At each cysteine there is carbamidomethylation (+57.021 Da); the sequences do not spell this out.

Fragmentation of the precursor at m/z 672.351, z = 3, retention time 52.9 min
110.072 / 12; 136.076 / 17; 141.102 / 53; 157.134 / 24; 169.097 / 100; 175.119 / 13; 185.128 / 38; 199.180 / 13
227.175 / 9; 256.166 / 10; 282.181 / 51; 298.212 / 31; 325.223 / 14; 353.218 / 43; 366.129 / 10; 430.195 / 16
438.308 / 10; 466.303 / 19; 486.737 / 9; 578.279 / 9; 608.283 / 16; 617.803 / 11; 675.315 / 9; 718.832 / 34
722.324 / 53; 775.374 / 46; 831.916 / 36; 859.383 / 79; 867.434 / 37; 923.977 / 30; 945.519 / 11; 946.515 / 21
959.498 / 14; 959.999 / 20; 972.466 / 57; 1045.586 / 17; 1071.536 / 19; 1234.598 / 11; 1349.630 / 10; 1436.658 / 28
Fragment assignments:
- y1, 175.119
- y5, 608.283
- y6, 722.324
- y7, 859.383
- y7(2+), 430.195
- y8, 972.466
- y8(2+), 486.737
- y9, 1071.536
- y10, 1234.598
- y10(2+), 617.803
- y11, 1349.630
- y11(2+), 675.315
- y12, 1436.658
- y12(2+), 718.832
- y13(2+), 775.374
- y14(2+), 831.916
- y15(2+), 867.434
- y16(2+), 923.977
- y17(2+), 959.498
- b2, 169.097
- b3, 282.181
- b4, 353.218
- b5, 466.303
- a2, 141.102
- a4, 325.223
- a5, 438.308
- int AL-CO, 157.134
- int AL, 185.128
- int LL-CO, 199.180
- int LL, 227.175
- int ALA, 256.166
- int LAL, 298.212
- int SDY, 366.129
- H immonium, 110.072
- Y immonium, 136.076
- y17(2+) 13C, 959.999
Proposed peptide: PALALLSDYVLHNSNTMR
Assignment confidence: secure, 99%
PTMs: none | Elemental formula: C88H143N25O27S | Calculated monoisotopic mass: 2014.0306 Da | Share of listed intensity explained: 95% | Species: Homo sapiens | Precursor neutral mass: 2014.031 Da

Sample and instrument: This sample is of Homo sapiens origin. Fragmentation | HCD.